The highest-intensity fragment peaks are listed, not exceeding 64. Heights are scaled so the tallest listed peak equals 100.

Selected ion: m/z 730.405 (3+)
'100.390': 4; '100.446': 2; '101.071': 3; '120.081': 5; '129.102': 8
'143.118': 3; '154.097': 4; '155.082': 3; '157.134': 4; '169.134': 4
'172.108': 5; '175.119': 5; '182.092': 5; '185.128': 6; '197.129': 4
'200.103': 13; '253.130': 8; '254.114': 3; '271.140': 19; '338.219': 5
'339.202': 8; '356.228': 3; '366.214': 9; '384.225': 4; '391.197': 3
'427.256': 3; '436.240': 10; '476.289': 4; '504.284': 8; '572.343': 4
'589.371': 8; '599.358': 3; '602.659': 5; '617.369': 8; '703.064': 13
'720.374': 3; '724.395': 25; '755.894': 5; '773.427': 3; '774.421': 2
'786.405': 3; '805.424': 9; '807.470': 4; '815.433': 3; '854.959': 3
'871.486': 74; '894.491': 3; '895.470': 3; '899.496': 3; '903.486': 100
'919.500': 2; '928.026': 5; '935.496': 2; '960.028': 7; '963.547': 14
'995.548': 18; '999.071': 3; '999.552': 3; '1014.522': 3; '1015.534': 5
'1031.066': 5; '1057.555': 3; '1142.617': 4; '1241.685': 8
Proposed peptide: unassigned

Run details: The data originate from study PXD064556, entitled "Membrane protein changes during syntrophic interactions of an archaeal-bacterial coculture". Organisms in this study: Nitratidesulfovibrio vulgaris str. Hildenborough and Methanococcus maripaludis S2. Sample details: treatment: monoculture; material: whole cells; medium: CCMA medium, anaerobic, 37 °C; time: stationary phase. Protease used: trypsin. The measurements used Orbitrap Exploris 480 as the mass spectrometer and HCD for fragmentation.